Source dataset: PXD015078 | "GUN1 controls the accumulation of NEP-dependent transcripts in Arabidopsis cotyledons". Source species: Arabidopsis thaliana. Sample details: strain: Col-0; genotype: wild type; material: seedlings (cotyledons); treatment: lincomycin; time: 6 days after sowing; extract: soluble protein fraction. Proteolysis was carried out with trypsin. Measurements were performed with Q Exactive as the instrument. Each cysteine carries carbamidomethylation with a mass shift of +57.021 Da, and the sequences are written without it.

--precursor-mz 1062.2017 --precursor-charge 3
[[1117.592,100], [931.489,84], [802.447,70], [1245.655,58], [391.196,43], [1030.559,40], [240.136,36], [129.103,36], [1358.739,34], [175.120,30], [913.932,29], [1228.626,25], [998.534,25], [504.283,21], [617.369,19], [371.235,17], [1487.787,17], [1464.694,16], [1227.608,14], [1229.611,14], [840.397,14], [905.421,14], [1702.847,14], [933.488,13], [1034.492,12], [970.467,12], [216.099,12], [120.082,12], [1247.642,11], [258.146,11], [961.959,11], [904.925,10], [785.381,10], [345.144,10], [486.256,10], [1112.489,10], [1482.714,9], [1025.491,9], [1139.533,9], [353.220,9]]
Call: EKIDEVNSSHTELSQELQSVEGQLISER
How sure: very strong
Chemical formula: C132H218N38O53
Calculated mass: 3183.5531 Da
Measured neutral mass: 3183.583 Da
Order not shown by the fragments: E1-K2, E5-H10, T11-L13, G22-Q23, S26-E27
Peak identities: y1 (175.120) | y3 (391.196) | y4 (504.283) | y5 (617.369) | y7 (802.447) | y8 (931.489) | y9 (1030.559) | y10 (1117.592) | y11 (1245.655) | y12 (1358.739) | y13 (1487.787) | y15 (1702.847) | b2 (258.146) | b3 (371.235) | b4 (486.256) | b10 (1139.533) | b13 (1482.714) | b14^2 (785.381) | b16^2 (913.932) | b17^2 (970.467) | b18^2 (1034.492) | y11-NH3 (1228.626) | y22-NH3^2 (1227.608) | b2-H2O (240.136) | b3-H2O (353.220) | b13-H2O (1464.694) | b15-H2O^2 (840.397) | b16-H2O^2 (904.925) | b16-NH3^2 (905.421) | b17-NH3^2 (961.959) | b18-H2O^2 (1025.491) | int SQ (216.099) | int SQE (345.144)